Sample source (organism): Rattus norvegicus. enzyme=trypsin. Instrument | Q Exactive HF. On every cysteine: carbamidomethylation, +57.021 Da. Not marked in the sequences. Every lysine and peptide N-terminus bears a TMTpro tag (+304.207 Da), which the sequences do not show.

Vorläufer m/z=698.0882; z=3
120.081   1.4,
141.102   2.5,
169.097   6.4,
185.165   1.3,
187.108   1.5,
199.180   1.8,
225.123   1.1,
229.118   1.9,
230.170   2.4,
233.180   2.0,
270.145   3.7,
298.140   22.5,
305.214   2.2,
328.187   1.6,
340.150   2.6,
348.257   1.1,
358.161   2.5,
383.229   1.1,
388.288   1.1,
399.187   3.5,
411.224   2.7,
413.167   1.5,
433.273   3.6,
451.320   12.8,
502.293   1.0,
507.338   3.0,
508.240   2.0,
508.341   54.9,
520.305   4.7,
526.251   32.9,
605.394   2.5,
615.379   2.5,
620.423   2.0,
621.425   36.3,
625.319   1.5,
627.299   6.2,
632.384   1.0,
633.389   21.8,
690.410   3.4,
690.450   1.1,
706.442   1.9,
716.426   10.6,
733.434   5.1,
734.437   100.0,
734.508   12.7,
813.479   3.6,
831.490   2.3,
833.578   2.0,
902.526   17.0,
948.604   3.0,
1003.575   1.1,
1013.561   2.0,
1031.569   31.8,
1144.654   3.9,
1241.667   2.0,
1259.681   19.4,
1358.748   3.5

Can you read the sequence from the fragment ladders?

Precursor (3+) at m/z 698.0882: neutral mass 2091.243 Da.

y ladder from the C-terminus, baseline water + proton = 19.018:
y1 451.320: +432.302 = K(+304.21)
y2 508.341: +57.021 = G
y3 621.425: +113.084 = L/I
y4 734.508: +113.083 = L/I
y5 833.578: +99.070 = V
y6 948.604: +115.026 = D
Step from the last y ion to MH+: 1143.65 = residues not identified by this step

b ladder as read from the N-terminus, with a proton (1.007) as the base:
b1 433.273: +432.266 = Q with the terminal +304.21
b2 520.305: +87.032 = S
b3 633.389: +113.084 = L/I
b4 734.437: +101.048 = T
b5 831.490: +97.053 = P
b6 902.526: +71.036 = A
b7 1031.569: +129.043 = E
b8 1144.654: +113.085 = L/I
b9 1259.681: +115.027 = D
b10 1358.748: +99.067 = V

The peptide assignment is QSITPAEIDVIIGK, for which the calculated mass is 2091.244 Da. These steps cannot tell L from I.

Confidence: 99%
Marked peaks:
  734.437 b4
  508.341 y2
  621.425 y3
  526.251 int. PAEID
  1031.569 b7
  298.140 int. PAE
  633.389 b3
  1259.681 b9
  902.526 b6
  451.320 y1
  734.508 y4
  716.426 b4-H2O
  169.097 int. PA
  520.305 b2
  1144.654 b8
  270.145 int. TPA
  433.273 b1
  813.479 b5-H2O
  1358.748 b10
  399.187 int. TPAE
  948.604 y6
  411.224 int. PAEI
  340.150 int. EID-H2O
  358.161 int. EID
  605.394 a3
  615.379 b3-H2O
  141.102 int. PA-CO
  831.490 b5
  305.214 intact tag
  1241.667 b9-H2O
  1013.561 b7-H2O
  833.578 y5
  706.442 a4
  229.118 int. ID
  328.187 int. IDV
  625.319 int. PAEIDV
  1003.575 a7
  383.229 int. ITPA
  502.293 b2-H2O